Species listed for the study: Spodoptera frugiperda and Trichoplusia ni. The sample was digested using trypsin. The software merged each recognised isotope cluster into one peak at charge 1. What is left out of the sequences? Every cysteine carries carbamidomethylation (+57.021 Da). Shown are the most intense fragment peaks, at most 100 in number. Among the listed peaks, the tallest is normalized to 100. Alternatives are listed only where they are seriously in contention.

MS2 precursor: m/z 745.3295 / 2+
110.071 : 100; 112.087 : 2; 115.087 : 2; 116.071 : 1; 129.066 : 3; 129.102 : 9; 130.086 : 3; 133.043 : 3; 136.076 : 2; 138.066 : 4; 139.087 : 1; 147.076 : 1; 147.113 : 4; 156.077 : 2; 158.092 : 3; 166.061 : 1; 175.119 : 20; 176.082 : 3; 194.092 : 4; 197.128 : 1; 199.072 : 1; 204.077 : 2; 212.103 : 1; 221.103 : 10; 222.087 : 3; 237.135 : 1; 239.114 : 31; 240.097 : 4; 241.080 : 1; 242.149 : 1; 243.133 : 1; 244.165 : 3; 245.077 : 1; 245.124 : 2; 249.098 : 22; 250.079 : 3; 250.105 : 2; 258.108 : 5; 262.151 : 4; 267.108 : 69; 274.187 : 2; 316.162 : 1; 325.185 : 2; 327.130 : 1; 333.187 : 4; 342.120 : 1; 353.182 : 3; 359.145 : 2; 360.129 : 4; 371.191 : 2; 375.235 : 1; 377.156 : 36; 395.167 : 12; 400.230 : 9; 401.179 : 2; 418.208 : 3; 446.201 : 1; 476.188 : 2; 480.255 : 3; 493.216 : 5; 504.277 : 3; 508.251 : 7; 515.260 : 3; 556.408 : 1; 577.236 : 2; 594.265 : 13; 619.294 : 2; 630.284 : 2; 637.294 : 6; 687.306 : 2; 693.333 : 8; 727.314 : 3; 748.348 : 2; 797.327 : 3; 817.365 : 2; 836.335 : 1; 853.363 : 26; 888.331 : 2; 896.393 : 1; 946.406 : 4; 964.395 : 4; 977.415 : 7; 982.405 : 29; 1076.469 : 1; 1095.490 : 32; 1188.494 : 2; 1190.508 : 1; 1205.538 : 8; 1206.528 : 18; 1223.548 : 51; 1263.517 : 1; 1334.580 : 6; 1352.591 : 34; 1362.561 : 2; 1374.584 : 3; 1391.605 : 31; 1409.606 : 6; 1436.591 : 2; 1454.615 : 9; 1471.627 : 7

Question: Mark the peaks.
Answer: [(175.119, "y1 +R"), (262.151, "y2 +S"), (333.187, "y3 +A"), (493.216, "y4 +C"), (594.265, "y5 +T"), (693.333, "y6 +V"), (853.363, "y7 +C"), (982.405, "y8 +E"), (1095.490, "y9 +L"), (1223.548, "y10 +Q"), (1352.591, "y11 +E"), (267.108, "b2 +HE"), (395.167, "b3 +Q"), (508.251, "b4 +L"), (637.294, "b5 +E"), (797.327, "b6 +C"), (896.393, "b7 +V"), (158.092, "y1-NH3"), (245.124, "y2-NH3"), (316.162, "y3-NH3"), (476.188, "y4-NH3"), (577.236, "y5-NH3"), (836.335, "y7-NH3"), (964.395, "y8-H2O"), (1205.538, "y10-H2O"), (1206.528, "y10-NH3"), (1334.580, "y11-H2O"), (249.098, "b2-H2O"), (377.156, "b3-H2O"), (239.114, "a2"), (480.255, "a4"), (240.097, "int. EQ-H2O"), (242.149, "int. QL"), (243.133, "int. LE"), (258.108, "int. EQ"), (353.182, "int. EQL-H2O"), (371.191, "int. EQL"), (110.071, "imm(H)"), (112.087, "imm(R-NH3)"), (133.043, "imm(C(cam))")]

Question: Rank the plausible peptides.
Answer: HEQLECVTCASR (99%)

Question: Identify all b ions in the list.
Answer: b2, b3, b4, b5, b6 and b7.

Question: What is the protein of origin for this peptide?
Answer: SFRICE_002780 (SFRICE_002780, A0A2H1WBD6, Spodoptera frugiperda), residues 126 to 137 (other genes whose proteins hold it: 1).

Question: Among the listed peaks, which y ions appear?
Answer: y1, y2, y3, y4, y5, y6, y7, y8, y9, y10 and y11.